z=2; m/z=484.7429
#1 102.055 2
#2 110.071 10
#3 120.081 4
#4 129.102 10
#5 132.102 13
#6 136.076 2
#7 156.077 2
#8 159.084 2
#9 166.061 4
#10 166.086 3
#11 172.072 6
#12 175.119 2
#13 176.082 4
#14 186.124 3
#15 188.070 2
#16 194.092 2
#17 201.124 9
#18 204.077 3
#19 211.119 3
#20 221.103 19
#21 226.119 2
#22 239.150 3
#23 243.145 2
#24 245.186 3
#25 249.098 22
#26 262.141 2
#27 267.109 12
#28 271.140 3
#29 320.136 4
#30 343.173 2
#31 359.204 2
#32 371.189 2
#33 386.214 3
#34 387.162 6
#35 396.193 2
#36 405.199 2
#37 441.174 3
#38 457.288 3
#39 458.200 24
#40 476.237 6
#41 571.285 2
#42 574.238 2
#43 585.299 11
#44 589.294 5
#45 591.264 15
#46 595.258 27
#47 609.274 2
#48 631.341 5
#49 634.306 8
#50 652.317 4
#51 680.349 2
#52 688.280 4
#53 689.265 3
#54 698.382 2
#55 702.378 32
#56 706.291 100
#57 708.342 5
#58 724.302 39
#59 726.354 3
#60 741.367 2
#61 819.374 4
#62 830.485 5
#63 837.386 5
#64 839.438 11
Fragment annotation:
132.102: y1 +L
245.186: y2 +L
631.341: y5 +RDD
702.378: y6 +A
839.438: y7 +H
267.109: b2 +EH
609.274: b5 +ARD
724.302: b6 +D
837.386: b7 +L
249.098: b2-H2O
320.136: b3-H2O
591.264: b5-H2O
706.291: b6-H2O
819.374: b7-H2O
102.055: a1
343.173: int(ARD)
387.162: int(RDD)
458.200: int(ARDD)
110.071: imm H
Top hit: EHARDDLL - 0.99
PTMs: none; Elemental formula: C40H65N13O15; Monoisotopic mass: 967.4723 Da; Explained intensity: 61%; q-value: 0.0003; From protein: Eukaryotic translation initiation factor 3 subunit E (eif-3.E, O61820); Protein positions: 183-190; Organism: Caenorhabditis elegans

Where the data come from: Sampled organism(s): Caenorhabditis elegans. Proteins were cut into peptides with chymotrypsin.